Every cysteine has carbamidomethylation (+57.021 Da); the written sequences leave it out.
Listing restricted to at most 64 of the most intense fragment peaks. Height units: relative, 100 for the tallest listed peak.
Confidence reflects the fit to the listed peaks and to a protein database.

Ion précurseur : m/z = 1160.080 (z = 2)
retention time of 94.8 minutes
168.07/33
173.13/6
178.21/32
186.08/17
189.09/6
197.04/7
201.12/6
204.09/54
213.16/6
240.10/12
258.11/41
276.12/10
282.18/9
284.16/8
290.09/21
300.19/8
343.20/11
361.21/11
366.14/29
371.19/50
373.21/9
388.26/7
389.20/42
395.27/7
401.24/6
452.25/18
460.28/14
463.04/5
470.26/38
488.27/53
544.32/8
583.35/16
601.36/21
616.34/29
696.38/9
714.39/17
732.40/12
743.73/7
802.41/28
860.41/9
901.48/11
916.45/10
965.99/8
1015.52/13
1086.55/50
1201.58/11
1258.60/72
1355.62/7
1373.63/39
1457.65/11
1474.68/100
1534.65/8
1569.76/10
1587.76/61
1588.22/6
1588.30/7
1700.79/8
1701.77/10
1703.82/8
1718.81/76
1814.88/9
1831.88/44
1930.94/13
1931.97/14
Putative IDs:
1. STSIVIMLTDGDANVGESRPEK 99%
Elemental formula: C96H163N27O37S
Monoisotopic mass: 2318.1424 Da
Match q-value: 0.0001
Order not shown by the fragments: S1-T2, G16-E17, S18-R19, P20-K22
Marked peaks:
- internal SI-CO, 173.13
- b2, 189.09
- internal SI, 201.12
- internal IV, 213.16
- b3-H2O, 258.11
- b3, 276.12
- internal SIV-H2O, 282.18
- internal SIV, 300.19
- a4, 361.21
- b4-H2O, 371.19
- y3, 373.21
- b4, 389.20
- internal TSIV, 401.24
- a5, 460.28
- b5-H2O, 470.26
- b5, 488.27
- b6-H2O, 583.35
- b6, 601.36
- y5, 616.34
- b7-H2O, 714.39
- b7, 732.40
- y7, 802.41
- y8, 901.48
- y17++, 916.45
- y18++, 965.99
- y9, 1015.52
- y10, 1086.55
- y11, 1201.58
- y12, 1258.60
- y13-H2O, 1355.62
- y13, 1373.63
- y14-NH3, 1457.65
- y14, 1474.68
- y15-H2O, 1569.76
- y15, 1587.76
- y16-H2O, 1700.79
- y16-NH3, 1701.77
- b17, 1703.82
- y16, 1718.81
- y17, 1831.88
- y18, 1930.94

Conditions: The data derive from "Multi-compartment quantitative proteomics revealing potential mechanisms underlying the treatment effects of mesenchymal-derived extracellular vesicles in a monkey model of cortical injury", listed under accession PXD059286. The specimen is from Macaca mulatta. Experimental condition: material: depleted plasma; health: cortical injury of primary motor cortex; time: 14 days after injury (before second infusion). Cleaved with trypsin. Run on Orbitrap Fusion Lumos, fragmented with HCD.